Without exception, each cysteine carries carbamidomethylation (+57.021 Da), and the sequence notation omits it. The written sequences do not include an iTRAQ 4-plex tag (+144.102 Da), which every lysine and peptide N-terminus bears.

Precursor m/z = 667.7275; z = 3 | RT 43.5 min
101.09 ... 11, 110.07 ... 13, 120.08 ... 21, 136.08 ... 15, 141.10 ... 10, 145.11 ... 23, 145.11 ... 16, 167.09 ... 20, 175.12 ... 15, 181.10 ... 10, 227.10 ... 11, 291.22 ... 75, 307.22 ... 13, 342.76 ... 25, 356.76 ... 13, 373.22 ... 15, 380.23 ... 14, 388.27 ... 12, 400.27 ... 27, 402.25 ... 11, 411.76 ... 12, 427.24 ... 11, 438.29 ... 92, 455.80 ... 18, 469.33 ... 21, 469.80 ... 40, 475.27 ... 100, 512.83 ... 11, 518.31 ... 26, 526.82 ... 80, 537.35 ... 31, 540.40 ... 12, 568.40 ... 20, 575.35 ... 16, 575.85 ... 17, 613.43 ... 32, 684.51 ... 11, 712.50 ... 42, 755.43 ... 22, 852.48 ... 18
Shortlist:
1) PVKVPENPPSMVFK [0.90]
Modified residues: only the fixed ones; Calculated monoisotopic mass: 2000.1494 Da; Explained intensity: 70%; Bond coverage: 9 of 13; Protein: Transgelin (TAGLN, Q01995); Location: 76-89; Neutral mass: 2000.161 Da
Identified fragments:
101.09 ... 11 ?, 110.07 ... 13 ?, 120.08 ... 21 immonium F, 136.08 ... 15 ?, 141.10 ... 10 ?, 145.11 ... 23 ?, 145.11 ... 16 ?, 167.09 ... 20 ?, 175.12 ... 15 ?, 181.10 ... 10 ?, 227.10 ... 11 internal-PE, 291.22 ... 75 y1, 307.22 ... 13 b3(2+), 342.76 ... 25 ?, 356.76 ... 13 b4(2+), 373.22 ... 15 ?, 380.23 ... 14 ?, 388.27 ... 12 ?, 400.27 ... 27 ?, 402.25 ... 11 ?, 411.76 ... 12 ?, 427.24 ... 11 ?, 438.29 ... 92 y2, 455.80 ... 18 ?, 469.33 ... 21 internal-KVP, 469.80 ... 40 b6(2+), 475.27 ... 100 y7(2+), 512.83 ... 11 ?, 518.31 ... 26 b7-NH3(2+), 526.82 ... 80 b7(2+), 537.35 ... 31 y3, 540.40 ... 12 ?, 568.40 ... 20 internal-VKVP, 575.35 ... 16 b8(2+), 575.85 ... 17 b8(2+) isotope, 613.43 ... 32 b3, 684.51 ... 11 a4, 712.50 ... 42 b4, 755.43 ... 22 y5, 852.48 ... 18 y6

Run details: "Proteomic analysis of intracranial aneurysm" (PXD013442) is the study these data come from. Sample source (organism): Homo sapiens. Experimental condition: material: brain vessel tissue; groups in itraq mix: control and three intracranial aneurysm subgroups (pooled). Proteins were digested with trypsin. Mass spectrometer: LTQ Orbitrap. Fragmentation method: HCD.